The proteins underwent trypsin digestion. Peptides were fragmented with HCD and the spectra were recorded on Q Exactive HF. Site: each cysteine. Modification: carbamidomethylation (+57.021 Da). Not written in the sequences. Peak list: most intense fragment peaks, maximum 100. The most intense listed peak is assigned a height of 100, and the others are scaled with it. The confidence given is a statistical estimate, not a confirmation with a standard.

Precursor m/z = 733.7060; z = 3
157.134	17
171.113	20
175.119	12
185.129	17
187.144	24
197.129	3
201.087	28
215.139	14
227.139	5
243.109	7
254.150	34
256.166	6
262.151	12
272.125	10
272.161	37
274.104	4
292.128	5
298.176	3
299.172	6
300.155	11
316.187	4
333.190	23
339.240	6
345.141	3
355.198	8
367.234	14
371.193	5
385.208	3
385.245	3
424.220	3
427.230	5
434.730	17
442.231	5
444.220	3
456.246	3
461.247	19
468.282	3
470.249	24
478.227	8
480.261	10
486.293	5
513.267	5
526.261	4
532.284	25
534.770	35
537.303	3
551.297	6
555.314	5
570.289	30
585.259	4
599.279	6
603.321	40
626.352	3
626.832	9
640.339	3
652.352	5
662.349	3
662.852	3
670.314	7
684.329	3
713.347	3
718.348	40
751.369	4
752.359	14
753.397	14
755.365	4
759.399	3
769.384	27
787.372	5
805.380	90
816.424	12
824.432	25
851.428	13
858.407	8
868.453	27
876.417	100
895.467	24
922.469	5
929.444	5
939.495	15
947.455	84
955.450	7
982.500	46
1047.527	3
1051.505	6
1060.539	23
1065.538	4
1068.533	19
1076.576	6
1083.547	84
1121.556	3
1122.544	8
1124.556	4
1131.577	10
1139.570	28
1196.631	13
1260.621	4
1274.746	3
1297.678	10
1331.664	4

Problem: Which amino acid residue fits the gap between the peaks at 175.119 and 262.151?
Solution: The spacing of 87.032 matches serine (S), whose residue mass is 87.032.

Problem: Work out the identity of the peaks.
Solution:
157.134	a2
175.119	y1
185.129	b2
201.087	internal AE
243.109	internal NQ
256.166	internal ALA
262.151	y2
272.125	internal AEA
274.104	internal ASD
299.172	b3
300.155	internal VAE
333.190	y3
345.141	internal AASD
371.193	internal VAEA
385.208	internal DAVV
427.230	b4
444.220	y4-NH3
461.247	y4
532.284	y5
599.279	b6
603.321	y6
670.314	b7
718.348	y7
751.369	b8-H2O
752.359	b8-NH3
769.384	b8
787.372	y8-H2O
805.380	y8
851.428	b9-NH3
858.407	y9-H2O
868.453	b9
876.417	y9
922.469	b10-NH3
929.444	y10-H2O
939.495	b10
947.455	y10
1051.505	b11-NH3
1060.539	y11
1068.533	b11
1121.556	b12-H2O
1122.544	b12-NH3
1131.577	y12
1139.570	b12
1260.621	y13
1331.664	y14

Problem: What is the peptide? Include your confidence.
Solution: ALNQGDAVVAEALAASDAAQASR, firm, 99%
Further peaks fit a co-eluting peptide: GITITSAATTAFWK [z=2] - b2 171.113, b3 272.161, b4 385.245, y3 480.261, b5 486.293, y4 551.297, y6 753.397, y7 824.432, y8 895.467, y9 982.500, y10 1083.547, y11 1196.631, y12 1297.678